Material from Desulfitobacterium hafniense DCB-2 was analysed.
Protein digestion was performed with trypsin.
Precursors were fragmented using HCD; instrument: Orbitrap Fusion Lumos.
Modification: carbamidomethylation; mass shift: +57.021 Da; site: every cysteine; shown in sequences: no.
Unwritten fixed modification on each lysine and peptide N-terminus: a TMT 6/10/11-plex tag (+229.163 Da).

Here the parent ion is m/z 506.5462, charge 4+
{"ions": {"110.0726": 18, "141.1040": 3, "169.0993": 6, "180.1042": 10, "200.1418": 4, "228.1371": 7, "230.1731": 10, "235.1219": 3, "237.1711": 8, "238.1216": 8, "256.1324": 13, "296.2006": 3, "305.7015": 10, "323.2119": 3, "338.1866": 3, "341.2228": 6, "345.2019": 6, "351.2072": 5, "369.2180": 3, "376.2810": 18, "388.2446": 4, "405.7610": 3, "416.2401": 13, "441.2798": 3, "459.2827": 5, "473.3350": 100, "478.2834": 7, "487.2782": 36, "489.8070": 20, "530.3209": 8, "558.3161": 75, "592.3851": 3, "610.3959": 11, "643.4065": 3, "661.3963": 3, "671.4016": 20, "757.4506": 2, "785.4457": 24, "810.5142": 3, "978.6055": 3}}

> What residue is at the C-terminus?
K, lysine.

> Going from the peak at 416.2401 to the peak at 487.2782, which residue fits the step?
The separation is 71.0381, consistent with alanine (A) at residue mass 71.0371.

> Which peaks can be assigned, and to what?
376.2810 y1; 473.3350 y2; 237.1711 y2(2+); 610.3959 y3; 305.7015 y3(2+); 810.5142 y5; 405.7610 y5(2+); 441.2798 y6(2+); 978.6055 y7; 489.8070 y7(2+); 345.2019 b1; 416.2401 b2; 487.2782 b3; 558.3161 b4; 671.4016 b5; 785.4457 b6; 592.3851 y3-18; 388.2446 a2; 459.2827 a3; 530.3209 a4; 643.4065 a5; 757.4506 a6; 141.1040 int PA-28; 169.0993 int PA; 200.1418 int LN-28; 228.1371 int LN; 235.1219 int HP; 238.1216 int PAS-18; 256.1324 int PAS; 338.1866 int SIH; 341.2228 int LNL; 369.2180 int PASI; 110.0726 immonium H; 230.1731 tag ion

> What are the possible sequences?
DAAALNLM[Oxidation]PASIHPK (0.99)

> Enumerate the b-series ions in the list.
b1, b2, b3, b4, b5 and b6.